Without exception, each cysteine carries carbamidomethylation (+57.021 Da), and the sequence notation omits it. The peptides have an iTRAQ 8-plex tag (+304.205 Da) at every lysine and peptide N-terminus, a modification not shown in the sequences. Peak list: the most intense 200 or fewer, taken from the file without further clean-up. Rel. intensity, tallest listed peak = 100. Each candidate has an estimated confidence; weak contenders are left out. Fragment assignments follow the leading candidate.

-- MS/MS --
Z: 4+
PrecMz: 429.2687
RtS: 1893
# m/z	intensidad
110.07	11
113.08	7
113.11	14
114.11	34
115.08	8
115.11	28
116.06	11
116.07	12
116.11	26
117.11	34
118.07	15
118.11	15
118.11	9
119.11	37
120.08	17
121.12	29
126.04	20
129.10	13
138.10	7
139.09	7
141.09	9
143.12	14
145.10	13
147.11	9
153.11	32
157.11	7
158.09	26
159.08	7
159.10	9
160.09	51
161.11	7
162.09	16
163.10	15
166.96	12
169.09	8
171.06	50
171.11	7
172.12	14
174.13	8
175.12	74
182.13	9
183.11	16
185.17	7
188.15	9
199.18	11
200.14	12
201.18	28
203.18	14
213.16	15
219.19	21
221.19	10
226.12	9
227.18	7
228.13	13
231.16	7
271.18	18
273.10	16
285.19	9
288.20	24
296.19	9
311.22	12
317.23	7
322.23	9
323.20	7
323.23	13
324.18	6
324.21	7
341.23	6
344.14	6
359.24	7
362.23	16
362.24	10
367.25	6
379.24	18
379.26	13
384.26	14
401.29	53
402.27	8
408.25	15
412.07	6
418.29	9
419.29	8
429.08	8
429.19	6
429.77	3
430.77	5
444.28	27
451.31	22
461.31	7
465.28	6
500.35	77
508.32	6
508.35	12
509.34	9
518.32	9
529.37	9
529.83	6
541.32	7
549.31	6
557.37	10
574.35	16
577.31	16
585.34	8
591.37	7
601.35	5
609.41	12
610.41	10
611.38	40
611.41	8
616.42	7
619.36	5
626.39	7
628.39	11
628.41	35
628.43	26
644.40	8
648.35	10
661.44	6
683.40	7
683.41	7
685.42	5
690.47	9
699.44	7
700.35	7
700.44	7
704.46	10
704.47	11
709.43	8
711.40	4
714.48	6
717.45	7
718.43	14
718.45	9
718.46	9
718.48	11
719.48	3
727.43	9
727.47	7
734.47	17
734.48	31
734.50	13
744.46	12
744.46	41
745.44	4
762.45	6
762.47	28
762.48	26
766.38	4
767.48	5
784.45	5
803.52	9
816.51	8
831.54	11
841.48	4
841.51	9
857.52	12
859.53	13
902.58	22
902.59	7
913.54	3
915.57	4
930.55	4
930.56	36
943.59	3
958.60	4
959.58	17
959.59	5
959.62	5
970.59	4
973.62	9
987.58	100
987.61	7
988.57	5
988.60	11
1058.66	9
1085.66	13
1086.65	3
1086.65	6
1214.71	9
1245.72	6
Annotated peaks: 175.12 [y1 +R], 288.20 [y2 +L], 401.29 [y3 +I], 500.35 [y4 +V], 628.41 [y5 +Q], 727.47 [y6 +V], 461.31 [b1 +R], 231.16 [b1^2], 661.44 [b3 +LS], 762.48 [b4 +T], 859.53 [b5 +P], 930.56 [b6 +A], 987.58 [b7 +G], 1086.65 [b8 +V], 1214.71 [b9 +Q], 157.11 [y1-18], 271.18 [y2-17], 384.26 [y3-17], 611.38 [y5-17], 767.48 [y7-17], 518.32 [y10-18^2], 557.37 [b2-17], 644.40 [b3-17], 744.46 [b4-18], 745.44 [b4-17], 841.51 [b5-18], 913.54 [b6-17], 734.48 [a4], 959.59 [a7], 1058.66 [a8], 226.12 [PAG internal], 113.11 [reporter], 114.11 [reporter], 115.11 [reporter], 116.11 [reporter], 117.11 [reporter], 118.11 [reporter], 118.11 [reporter], 119.11 [reporter], 121.12 [reporter], 988.57 [b7 isotope]
Leading candidate: RLSTPAGVQVILR (99%)
Modified residues: only the fixed ones
Formula: C69[13C]7H136N23[15N]O20
Calculated mass: 1713.0568 Da
Intensity explained: 38%
Bond coverage: 11 of 12
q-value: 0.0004
Protein: Large ribosomal subunit protein bL34m (Mrpl34, Q99N91)
Position in protein: 69-81
Measured neutral mass: 1713.046 Da
Stretches of unproven order: L2-S3

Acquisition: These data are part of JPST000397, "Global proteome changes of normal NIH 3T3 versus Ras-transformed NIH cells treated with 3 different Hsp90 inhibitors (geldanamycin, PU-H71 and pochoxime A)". In terms of species, the sample is from Mus musculus. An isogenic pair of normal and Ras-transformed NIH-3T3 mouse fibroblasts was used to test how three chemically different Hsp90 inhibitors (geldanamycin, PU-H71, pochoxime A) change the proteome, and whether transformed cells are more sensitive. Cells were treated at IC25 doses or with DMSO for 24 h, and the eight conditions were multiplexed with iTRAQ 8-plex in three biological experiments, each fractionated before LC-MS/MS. Sample conditions: material: cultured fibroblast cells; time: 24 h treatment; medium: DMEM with 10% fetal bovine serum; mixed in run: normal NIH-3T3 and Ras-transformed NIH-3T3 cells treated with vehicle (DMSO), geldanamycin, PU-H71 or pochoxime A. Digestion enzyme: trypsin. Instrument for these spectra: TripleTOF 5600.